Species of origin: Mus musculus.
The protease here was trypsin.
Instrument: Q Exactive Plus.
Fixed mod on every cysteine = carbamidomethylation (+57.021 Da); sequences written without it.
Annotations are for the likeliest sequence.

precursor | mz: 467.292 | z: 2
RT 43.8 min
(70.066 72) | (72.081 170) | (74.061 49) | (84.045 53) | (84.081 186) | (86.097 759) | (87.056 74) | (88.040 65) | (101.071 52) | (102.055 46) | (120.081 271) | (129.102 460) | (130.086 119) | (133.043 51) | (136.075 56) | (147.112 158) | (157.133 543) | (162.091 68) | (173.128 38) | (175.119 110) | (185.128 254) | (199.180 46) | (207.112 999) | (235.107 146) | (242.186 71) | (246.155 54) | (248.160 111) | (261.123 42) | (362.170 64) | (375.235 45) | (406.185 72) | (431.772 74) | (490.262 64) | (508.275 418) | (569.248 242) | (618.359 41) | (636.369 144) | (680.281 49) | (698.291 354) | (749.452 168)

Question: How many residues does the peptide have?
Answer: It contains 8 residues.

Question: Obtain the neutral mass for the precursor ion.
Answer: Neutral mass: 932.569 Da; formula: (m/z − 1.00728) × 2.

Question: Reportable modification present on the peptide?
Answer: No reportable modification.

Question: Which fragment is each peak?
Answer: 86.097 (immonium L/I) | 157.133 (a2) | 129.102 (y1-H2O) | 508.275 (y4) | 185.128 (b2) | 84.081 (immonium K-NH3) | 749.452 (y6) | 147.112 (y1) | 636.369 (y5) | 130.086 (y1-NH3) | 248.160 (y2) | 431.772 (y7++) | 70.066 (immonium P) | 242.186 (internal LK) | 362.170 (internal PYT) | 490.262 (y4-H2O) | 136.075 (immonium Y) | 74.061 (immonium T) | 261.123 (internal PY) | 618.359 (y5-H2O)

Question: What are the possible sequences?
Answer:
  ALLKPYTK (99%)

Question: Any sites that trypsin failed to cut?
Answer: It has none.

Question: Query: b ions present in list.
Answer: b2.

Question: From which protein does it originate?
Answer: Polynucleotide 5'-hydroxyl-kinase NOL9 (Nol9, Q3TZX8), residues 216 to 223.

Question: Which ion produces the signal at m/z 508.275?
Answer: m/z: 508.275 | Ion: y4 | Description: the last 4 residues (PYTK), charge 1+